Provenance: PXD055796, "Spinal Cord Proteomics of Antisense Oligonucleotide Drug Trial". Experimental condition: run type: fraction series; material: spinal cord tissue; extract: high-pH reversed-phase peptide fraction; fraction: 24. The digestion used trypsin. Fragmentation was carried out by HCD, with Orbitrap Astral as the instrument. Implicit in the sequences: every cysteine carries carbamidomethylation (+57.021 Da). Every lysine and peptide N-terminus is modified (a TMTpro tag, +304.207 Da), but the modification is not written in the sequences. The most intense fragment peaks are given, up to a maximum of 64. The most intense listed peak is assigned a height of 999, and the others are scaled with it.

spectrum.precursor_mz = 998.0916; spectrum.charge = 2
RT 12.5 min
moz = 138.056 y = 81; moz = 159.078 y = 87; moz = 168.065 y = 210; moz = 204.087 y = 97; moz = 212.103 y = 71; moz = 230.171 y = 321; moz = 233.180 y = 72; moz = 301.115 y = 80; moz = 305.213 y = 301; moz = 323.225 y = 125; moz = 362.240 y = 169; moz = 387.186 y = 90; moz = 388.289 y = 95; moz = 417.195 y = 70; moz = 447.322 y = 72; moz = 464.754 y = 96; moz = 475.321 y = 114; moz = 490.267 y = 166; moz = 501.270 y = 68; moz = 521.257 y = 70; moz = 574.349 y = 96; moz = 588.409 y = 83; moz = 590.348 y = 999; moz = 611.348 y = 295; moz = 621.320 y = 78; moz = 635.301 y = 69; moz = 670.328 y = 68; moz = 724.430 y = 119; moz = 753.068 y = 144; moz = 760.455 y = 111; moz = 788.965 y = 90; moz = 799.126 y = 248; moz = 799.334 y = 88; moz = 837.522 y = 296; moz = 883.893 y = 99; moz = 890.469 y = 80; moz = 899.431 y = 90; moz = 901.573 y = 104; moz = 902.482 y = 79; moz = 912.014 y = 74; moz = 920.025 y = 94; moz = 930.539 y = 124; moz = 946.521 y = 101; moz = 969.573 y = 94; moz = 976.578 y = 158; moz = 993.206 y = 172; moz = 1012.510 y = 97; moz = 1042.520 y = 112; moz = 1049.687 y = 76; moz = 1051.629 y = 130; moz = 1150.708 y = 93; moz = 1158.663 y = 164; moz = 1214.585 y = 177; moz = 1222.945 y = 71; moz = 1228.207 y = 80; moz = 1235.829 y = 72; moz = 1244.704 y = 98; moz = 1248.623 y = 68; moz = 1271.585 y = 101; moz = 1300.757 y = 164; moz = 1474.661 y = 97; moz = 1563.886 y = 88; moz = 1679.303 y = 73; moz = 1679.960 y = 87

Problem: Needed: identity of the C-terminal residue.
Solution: Lysine, written K.

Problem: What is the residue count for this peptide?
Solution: Residues: 13.

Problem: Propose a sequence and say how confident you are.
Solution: GLDPTGTVILLCK [0.99]

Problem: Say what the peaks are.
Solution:
305.213,tag ion
362.240,b1
447.322,a2
475.321,b2
590.348,b3
611.348,y2
724.430,y3
837.522,y4
946.521,b7
1049.687,y6
1150.708,y7
1158.663,b9

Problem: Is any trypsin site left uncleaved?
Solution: No, none.